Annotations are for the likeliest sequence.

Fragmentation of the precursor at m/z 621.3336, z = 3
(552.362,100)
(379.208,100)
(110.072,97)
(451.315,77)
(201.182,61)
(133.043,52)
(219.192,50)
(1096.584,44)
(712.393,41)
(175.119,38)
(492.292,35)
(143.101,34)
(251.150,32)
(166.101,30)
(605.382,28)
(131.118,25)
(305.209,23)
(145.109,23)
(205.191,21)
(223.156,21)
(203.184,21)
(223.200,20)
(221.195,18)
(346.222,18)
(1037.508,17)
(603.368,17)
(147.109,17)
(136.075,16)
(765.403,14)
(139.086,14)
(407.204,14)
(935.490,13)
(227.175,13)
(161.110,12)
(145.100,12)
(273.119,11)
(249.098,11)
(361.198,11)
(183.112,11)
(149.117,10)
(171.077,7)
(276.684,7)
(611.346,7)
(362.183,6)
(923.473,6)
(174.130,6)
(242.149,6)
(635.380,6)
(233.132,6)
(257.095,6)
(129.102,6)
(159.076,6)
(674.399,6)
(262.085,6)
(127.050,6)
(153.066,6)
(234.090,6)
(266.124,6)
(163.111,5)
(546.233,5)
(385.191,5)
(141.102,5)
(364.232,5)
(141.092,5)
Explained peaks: 451.32 [y1] | 552.36 [y2] | 276.68 [y2++] | 712.39 [y3] | 242.15 [b2] | 379.21 [b3] | 492.29 [b4] | 605.38 [b5] | 765.40 [b6] | 923.47 [b8] | 1037.51 [b9] | 361.20 [b3-H2O] | 362.18 [b3-NH3] | 159.08 [internal TG] | 223.16 [internal HI-CO] | 227.18 [internal IL] | 234.09 [internal C(cam)T-CO] | 251.15 [internal HI] | 262.09 [internal C(cam)T] | 266.12 [internal QH] | 273.12 [internal TGN] | 364.23 [internal HIL] | 110.07 [imm. H] | 133.04 [imm. C(cam)] | 305.21 [cleaved tag]
Likeliest peptide: IQHILC(cam)TGNLC(cam)TK(itraq8)
Conf.: firm, 99%
Mods: carbamidomethylation on C6, carbamidomethylation on C11 and an iTRAQ 8-plex tag on K13 | Formula: C72[13C]7H136N23[15N]O23S2 | Error: -3.6 ppm | Bond coverage: 10 of 12 | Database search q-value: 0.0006 | Order not shown by the fragments: I1-Q2, T7-G8

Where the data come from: Digested with trypsin. Recorded on Q Exactive.